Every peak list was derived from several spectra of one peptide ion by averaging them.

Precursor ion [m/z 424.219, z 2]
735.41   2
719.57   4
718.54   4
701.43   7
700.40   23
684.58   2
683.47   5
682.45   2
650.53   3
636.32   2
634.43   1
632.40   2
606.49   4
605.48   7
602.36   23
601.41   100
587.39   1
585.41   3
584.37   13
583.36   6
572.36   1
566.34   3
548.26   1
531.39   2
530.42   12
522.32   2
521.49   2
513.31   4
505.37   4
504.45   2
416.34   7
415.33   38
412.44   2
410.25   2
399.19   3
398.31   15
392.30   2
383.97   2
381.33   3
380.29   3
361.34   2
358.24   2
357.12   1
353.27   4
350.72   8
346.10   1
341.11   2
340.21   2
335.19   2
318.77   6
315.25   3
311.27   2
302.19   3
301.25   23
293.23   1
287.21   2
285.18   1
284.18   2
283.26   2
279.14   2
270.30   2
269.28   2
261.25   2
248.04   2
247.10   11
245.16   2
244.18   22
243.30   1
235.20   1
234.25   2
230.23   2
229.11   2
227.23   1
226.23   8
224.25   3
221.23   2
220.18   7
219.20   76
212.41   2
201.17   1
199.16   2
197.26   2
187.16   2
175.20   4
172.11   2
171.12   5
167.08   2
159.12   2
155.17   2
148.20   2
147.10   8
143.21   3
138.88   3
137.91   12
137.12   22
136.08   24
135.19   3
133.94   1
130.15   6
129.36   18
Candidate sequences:
* FVADNGPK [very strong]
Modifications: none
Formula: C38H58N10O12
Calculated mass: 846.4236 Da
Backbone bonds with an ion: 6 of 7
Order taken from the database: D4-N5
Assignments:
147.10,y1
219.20,a2
226.23,y2-H2O
244.18,y2
247.10,b2
284.18,y3-NH3
301.25,y3
398.31,y4-NH3
399.19,y4-NH3+i
513.31,y5-NH3
530.42,y5
531.39,y5+i
583.36,y6-H2O
584.37,y6-NH3
585.41,y6-NH3+i
601.41,y6
602.36,y6+i
682.45,y7-H2O
700.40,y7

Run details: The sample is from Zea mays. Frag. method: HCD. Expect fragment mass errors of up to 0.5 m/z.